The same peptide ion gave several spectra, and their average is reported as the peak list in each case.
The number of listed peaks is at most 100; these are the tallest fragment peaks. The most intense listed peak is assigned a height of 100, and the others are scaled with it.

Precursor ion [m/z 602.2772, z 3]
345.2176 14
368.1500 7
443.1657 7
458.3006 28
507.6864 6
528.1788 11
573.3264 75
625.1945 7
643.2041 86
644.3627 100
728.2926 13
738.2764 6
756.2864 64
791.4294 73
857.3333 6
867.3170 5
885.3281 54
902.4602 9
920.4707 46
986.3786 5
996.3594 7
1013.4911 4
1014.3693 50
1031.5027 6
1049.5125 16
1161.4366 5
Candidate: HETC(cam)DLEEFADLLGR
Confidence: 99%
Also possible: none
Theoretical neutral mass: 1803.8098 Da | Matched intensity: 99% | Bonds covered: 10 of 14 | From protein: DIMBOA UDP-glucosyltransferase BX8 (Bx8, Q8W2B7)
Assignments: 345.2176 is y3+, 458.3006 is y4+, 573.3264 is y5+, 644.3627 is y6+, 791.4294 is y7+, 920.4707 is y8+, 1049.5125 is y9+, 368.1500 is b3+, 528.1788 is b4+, 643.2041 is b5+, 756.2864 is b6+, 885.3281 is b7+, 443.1657 is b7++, 1014.3693 is b8+, 507.6864 is b8++, 1161.4366 is b9+, 902.4602 is y8-H2O+, 1031.5027 is y9-H2O+, 625.1945 is b5-H2O+, 738.2764 is b6-H2O+, 867.3170 is b7-H2O+, 996.3594 is b8-H2O+, 728.2926 is a6+, 857.3333 is a7+, 986.3786 is a8+

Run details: The sample analysed here came from Zea mays. Spectra were acquired by CID fragmentation.